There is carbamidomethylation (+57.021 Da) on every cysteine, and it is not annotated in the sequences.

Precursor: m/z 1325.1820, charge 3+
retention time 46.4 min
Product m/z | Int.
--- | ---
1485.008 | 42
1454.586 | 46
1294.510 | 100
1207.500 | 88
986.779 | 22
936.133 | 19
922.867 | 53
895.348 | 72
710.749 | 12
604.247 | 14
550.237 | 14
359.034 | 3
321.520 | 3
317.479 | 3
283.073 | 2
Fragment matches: 1294.510 [y11], 1207.500 [y10], 895.348 [y7], 604.247 [y10²⁺], 550.237 [y4]
Proposed sequence: GGALCGGNLCCSQFGWCGSTPEYCSPSQGCQSQCR (possible)
Neutral mass: 3972.524 Da

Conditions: Proteolysis was carried out with trypsin. The experiment used Q Exactive as its mass spectrometer.